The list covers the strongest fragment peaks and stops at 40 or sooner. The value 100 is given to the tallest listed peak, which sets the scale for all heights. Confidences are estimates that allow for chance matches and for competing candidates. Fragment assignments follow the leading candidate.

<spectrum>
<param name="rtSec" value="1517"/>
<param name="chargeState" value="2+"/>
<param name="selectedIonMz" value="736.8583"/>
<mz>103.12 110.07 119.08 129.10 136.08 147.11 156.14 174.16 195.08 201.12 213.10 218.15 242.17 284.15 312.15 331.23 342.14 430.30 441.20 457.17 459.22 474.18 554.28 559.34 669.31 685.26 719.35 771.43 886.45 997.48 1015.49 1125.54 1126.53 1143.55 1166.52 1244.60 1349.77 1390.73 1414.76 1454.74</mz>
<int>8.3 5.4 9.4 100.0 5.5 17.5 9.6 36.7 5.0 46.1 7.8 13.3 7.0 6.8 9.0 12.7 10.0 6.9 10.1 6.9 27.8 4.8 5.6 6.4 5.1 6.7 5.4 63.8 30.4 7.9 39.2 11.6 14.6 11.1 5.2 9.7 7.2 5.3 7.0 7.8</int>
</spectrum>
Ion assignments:
y2 +AK 218.15
y3 +I 331.23
y4 +V 430.30
y5 +E 559.34
y7 +PD 771.43
y8 +D 886.45
y9 +E 1015.49
y10 +Q 1143.55
y11 +T 1244.60
y1-H2O 129.10
y9-H2O 997.48
y10-H2O 1125.54
y10-NH3 1126.53
b3-H2O 312.15
b4-NH3 441.20
b6-NH3 685.26
a2 201.12
internal TQED 474.18
internal PDEVI 554.28
Top candidate: DLTQEDPDEVIAK
Chance of being right: 99%
Bond coverage: 9 of 12
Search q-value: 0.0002
Precursor neutral mass: 1471.702 Da
Residues the ladder does not order: D1-L2, P7-D8, A12-K13

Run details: Protease used: trypsin.